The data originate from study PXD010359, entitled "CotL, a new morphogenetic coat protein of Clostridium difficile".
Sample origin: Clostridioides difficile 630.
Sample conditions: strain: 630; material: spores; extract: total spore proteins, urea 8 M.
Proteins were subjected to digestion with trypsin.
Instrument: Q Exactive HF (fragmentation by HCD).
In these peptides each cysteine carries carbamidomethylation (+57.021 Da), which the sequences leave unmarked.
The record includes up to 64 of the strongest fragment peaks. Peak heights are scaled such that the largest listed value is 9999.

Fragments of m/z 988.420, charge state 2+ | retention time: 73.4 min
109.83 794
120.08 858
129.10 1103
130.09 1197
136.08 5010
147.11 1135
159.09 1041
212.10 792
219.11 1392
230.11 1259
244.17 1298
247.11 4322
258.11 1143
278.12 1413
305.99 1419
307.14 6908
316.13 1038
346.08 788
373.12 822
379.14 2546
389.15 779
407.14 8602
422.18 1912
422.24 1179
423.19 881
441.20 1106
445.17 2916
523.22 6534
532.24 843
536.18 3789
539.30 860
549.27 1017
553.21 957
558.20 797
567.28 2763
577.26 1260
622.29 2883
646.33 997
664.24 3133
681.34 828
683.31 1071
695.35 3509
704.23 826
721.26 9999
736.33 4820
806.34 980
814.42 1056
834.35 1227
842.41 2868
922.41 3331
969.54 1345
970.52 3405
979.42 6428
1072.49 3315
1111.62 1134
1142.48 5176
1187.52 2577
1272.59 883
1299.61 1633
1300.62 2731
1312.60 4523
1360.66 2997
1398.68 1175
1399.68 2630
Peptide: [+26.0157]-YGCEQGLYGWNVTDCK
Estimated confidence: fairly confident, 90%
Also possible: n/a
Theoretical neutral mass: 1974.8240 Da; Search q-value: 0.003; From protein: Tetracycline resistance protein Tn5397 (tetM, Q188V1); Organism: Clostridioides difficile
Interpreted peaks:
109.83 794 (?)
120.08 858 (?)
129.10 1103 (y1-H2O+)
130.09 1197 (y1-NH3+)
136.08 5010 (Y immonium)
147.11 1135 (y1+)
159.09 1041 (W immonium)
212.10 792 (?)
219.11 1392 (a2+)
230.11 1259 (EQ-CO internal)
244.17 1298 (?)
247.11 4322 (b2+)
258.11 1143 (EQ internal)
278.12 1413 (?)
305.99 1419 (?)
307.14 6908 (y2+)
316.13 1038 (?)
346.08 788 (?)
373.12 822 (?)
379.14 2546 (a3+)
389.15 779 (?)
407.14 8602 (b3+)
422.18 1912 (y3+)
422.24 1179 (?)
423.19 881 (?)
441.20 1106 (?)
445.17 2916 (?)
523.22 6534 (y4+)
532.24 843 (?)
536.18 3789 (b4+)
539.30 860 (?)
549.27 1017 (?)
553.21 957 (?)
558.20 797 (?)
567.28 2763 (?)
577.26 1260 (?)
622.29 2883 (y5+)
646.33 997 (?)
664.24 3133 (b5+)
681.34 828 (?)
683.31 1071 (?)
695.35 3509 (?)
704.23 826 (b6-NH3+)
721.26 9999 (b6+)
736.33 4820 (y6+)
806.34 980 (?)
814.42 1056 (?)
834.35 1227 (b7+)
842.41 2868 (?)
922.41 3331 (y7+)
969.54 1345 (?)
970.52 3405 (?)
979.42 6428 (y8+)
1072.49 3315 (?)
1111.62 1134 (?)
1142.48 5176 (y9+)
1187.52 2577 (?)
1272.59 883 (?)
1299.61 1633 (?)
1300.62 2731 (?)
1312.60 4523 (y11+)
1360.66 2997 (?)
1398.68 1175 (?)
1399.68 2630 (?)